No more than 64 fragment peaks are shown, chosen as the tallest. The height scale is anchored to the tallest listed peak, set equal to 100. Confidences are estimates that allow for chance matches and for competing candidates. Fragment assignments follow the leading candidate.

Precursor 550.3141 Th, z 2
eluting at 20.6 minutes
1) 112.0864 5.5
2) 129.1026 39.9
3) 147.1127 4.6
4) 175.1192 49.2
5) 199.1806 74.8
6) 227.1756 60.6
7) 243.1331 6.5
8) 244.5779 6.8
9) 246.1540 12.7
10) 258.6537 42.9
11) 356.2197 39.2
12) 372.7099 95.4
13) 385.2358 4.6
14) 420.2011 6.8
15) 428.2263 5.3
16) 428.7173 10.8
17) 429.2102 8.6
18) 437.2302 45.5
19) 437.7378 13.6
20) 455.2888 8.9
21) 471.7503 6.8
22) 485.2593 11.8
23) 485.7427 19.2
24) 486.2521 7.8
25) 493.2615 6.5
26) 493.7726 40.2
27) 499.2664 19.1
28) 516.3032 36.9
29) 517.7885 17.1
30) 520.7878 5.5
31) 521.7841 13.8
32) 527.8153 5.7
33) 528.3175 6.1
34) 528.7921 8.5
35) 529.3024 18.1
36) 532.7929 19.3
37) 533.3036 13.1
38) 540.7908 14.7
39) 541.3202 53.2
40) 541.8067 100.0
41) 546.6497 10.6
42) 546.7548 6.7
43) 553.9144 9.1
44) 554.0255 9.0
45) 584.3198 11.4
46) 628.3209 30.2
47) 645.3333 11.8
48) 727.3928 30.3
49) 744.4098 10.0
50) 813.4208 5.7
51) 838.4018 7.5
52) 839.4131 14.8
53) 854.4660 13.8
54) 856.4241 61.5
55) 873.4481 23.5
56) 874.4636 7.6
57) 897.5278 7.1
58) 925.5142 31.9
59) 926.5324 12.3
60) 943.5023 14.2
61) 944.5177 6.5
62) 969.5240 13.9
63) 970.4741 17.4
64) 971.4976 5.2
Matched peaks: 175.1192 = y1; 246.1540 = y2; 516.3032 = y4; 258.6537 = y4^2+; 645.3333 = y5; 744.4098 = y6; 372.7099 = y6^2+; 873.4481 = y7; 437.2302 = y7^2+; 493.7726 = y8^2+; 227.1756 = b2; 356.2197 = b3; 455.2888 = b4; 584.3198 = b5; 854.4660 = b7; 925.5142 = b8; 385.2358 = y3-17; 499.2664 = y4-17; 628.3209 = y5-17; 727.3928 = y6-17; 856.4241 = y7-17; 428.2263 = y7-18^2+; 428.7173 = y7-17^2+; 969.5240 = y8-17; 485.2593 = y8-17^2+; 199.1806 = a2; 541.8067 = prec-17^2+; 243.1331 = internal LE; 112.0864 = immonium R-17
Peptide call: LLEVENRAR (confidence 99%)
Molecular formula: C46H82N16O15
Explained intensity: 68%
Precursor neutral mass: 1098.614 Da
Residues the ladder does not order: N6-R7

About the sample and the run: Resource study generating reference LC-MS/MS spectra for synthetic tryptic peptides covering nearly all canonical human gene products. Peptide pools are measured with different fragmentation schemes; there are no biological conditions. Experimental condition: run type: standard. These are HCD spectra. The sample consists of synthetic peptides.